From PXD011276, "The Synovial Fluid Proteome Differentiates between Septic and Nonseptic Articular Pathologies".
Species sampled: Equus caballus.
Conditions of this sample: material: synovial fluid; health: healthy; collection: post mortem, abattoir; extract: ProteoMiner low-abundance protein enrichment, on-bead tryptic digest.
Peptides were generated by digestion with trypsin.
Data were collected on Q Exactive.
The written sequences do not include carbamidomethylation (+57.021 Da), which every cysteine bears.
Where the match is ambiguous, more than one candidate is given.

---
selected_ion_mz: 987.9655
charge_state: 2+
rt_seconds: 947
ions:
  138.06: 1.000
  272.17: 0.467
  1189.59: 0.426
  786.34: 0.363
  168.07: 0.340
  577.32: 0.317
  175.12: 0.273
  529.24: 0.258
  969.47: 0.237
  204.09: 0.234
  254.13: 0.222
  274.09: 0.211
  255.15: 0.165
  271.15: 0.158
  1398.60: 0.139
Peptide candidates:
1) NREEQEPVCQQPAHPR: highly likely
Chemical formula: C80H127N29O28S
Precursor error: +1.9 ppm
Share of listed intensity explained: 58%
Backbone bonds with an ion: 6 of 15
Organism: Equus caballus
Measured neutral mass: 1973.916 Da
Peak assignments: y1 at 175.12, b2-NH3 at 254.13, y2-NH3 at 255.15, b2 at 271.15, y2 at 272.17, b4 at 529.24, y5 at 577.32, b6 at 786.34, y10 at 1189.59, b11 at 1398.60